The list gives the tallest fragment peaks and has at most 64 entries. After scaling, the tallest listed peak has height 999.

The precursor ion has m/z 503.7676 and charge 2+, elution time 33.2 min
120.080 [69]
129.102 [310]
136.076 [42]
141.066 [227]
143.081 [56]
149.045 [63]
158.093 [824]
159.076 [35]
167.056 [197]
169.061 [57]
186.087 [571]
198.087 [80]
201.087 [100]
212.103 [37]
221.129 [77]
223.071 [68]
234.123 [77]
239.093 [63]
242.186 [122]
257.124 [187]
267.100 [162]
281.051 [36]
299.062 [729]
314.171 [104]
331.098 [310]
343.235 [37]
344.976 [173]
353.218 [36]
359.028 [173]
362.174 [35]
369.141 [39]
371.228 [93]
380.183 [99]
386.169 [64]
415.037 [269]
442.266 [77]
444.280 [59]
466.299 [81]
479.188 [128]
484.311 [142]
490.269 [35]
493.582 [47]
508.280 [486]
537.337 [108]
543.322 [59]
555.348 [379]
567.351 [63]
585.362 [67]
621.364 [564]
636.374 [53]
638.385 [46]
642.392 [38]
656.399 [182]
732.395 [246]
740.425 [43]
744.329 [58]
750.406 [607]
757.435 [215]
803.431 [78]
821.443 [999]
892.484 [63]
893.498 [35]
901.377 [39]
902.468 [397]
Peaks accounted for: {"267.100": "y2 +TM[+15.9949]", "380.183": "y3 +L", "508.280": "y4 +K", "621.364": "y5 +I", "750.406": "y6 +E", "821.443": "y7 +A", "892.484": "y8 +A", "186.087": "b2 +NA", "257.124": "b3 +A", "386.169": "b4 +E", "740.425": "b7 +IKL", "362.174": "y3-H2O", "444.280": "y4-CH4SO", "490.269": "y4-H2O", "732.395": "y6-H2O", "803.431": "y7-H2O", "169.061": "b2-NH3", "369.141": "b4-NH3", "158.093": "a2", "143.081": "int. AA", "201.087": "int. AE", "242.186": "int. IK", "314.171": "int. AEI", "343.235": "int. KLT", "353.218": "int. EIK-H2O", "371.228": "int. EIK", "442.266": "int. AEIK", "484.311": "int. EIKL"}
Call: NAAEIKLTM[+15.9949], 99%
Modifications: oxidation on M9; Elemental formula: C42H75N11O15S; Monoisotopic mass: 1005.5165 Da; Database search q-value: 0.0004; Protein: Signal recognition particle subunit SRP72 (SRP72, O76094); Residues: 371-379; Taxon: Homo sapiens

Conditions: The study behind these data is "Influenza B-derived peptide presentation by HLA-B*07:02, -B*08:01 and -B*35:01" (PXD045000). Organism(s): Homo sapiens. Recorded for this sample: strain: C1R.B*35:01; material: B-lymphoblastoid cells; genotype: transfected with HLA-B*35:01; treatment: uninfected; extract: HLA class I peptides immunopurified with W6/32 antibody; fraction: pool 9. No protease digestion was performed before the peptides were measured. The instrument in this experiment was Q Exactive.